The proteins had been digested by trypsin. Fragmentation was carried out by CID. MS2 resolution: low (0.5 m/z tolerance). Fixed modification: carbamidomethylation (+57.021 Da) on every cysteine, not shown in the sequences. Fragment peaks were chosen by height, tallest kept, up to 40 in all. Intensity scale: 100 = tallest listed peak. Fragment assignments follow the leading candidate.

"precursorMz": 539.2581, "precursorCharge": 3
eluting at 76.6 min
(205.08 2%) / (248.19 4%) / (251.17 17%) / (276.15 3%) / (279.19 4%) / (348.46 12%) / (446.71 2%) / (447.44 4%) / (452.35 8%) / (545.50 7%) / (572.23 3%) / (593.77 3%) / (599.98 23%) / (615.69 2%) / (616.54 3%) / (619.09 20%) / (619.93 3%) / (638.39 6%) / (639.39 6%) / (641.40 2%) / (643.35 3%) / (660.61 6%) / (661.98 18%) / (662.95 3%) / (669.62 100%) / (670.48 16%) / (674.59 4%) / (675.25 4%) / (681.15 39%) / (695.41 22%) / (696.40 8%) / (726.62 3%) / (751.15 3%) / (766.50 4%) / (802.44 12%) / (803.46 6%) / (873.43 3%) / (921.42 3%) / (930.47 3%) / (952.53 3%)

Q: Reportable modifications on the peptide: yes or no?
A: None to report.

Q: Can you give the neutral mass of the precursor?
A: Multiplying (m/z − 1.00728) by 3 gives a neutral mass of 1614.752 Da.

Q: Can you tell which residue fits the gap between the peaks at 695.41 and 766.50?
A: The two peaks differ by 71.09; this matches alanine (A), residue mass 71.04.

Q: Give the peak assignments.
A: y6 695.41 | y6^2 348.46 | y7 766.50 | y8 952.53 | y9^2 545.50 | y10^2 619.09 | y11^2 669.62 | y12^2 751.15 | b2 279.19 | b7 921.42 | a2 251.17 | y4-18 or b7-18^2 452.35 | y6 M+1 696.40

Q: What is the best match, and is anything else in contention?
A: DYTFHWAPQHSVK (confident)